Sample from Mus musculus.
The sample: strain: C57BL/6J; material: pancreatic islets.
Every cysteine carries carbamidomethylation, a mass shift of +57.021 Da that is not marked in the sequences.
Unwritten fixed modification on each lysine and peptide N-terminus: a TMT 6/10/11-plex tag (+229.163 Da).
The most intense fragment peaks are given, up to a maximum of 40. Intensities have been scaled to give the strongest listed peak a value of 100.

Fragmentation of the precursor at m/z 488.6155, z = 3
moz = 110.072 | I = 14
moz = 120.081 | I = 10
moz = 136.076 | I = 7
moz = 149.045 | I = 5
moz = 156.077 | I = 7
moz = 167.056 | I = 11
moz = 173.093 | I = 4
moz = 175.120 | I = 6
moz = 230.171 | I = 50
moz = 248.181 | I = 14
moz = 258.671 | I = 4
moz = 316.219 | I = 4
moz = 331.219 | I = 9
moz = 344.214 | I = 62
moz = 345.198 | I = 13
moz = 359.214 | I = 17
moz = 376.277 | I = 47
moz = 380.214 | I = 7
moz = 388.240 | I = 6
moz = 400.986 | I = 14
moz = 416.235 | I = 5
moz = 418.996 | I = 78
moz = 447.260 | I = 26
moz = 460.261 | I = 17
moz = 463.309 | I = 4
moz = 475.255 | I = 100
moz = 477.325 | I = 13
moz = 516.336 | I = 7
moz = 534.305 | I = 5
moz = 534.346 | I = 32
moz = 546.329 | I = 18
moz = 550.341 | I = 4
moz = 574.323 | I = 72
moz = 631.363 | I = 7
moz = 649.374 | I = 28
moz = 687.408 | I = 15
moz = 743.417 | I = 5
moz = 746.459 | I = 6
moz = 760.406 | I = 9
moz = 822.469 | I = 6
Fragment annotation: 230.171 cleaved tag, 258.671 y3-H2O++, 316.219 a1+, 344.214 b1+, 376.277 y1+, 380.214 y5-H2O++, 447.260 a2+, 475.255 b2+, 477.325 y2+, 516.336 y3-H2O+, 534.346 y3+, 546.329 a3+, 574.323 b3+, 631.363 y4-H2O+, 649.374 y4+, 687.408 b4+, 760.406 y5-NH3+
Proposed peptide: NMVLQN(deam)GTK (99%)
PTMs: deamidation on N6
Molecular formula: C57[13C]8H112N14[15N]2O19S
Matched intensity: 65%
Bonds covered: 8 of 8
Protein: Lysosome membrane protein 2 (Scarb2, O35114)
Protein positions: 40-48
Protein's organism: Mus musculus
Measured neutral mass: 1462.825 Da
Residues whose order the peaks leave open: none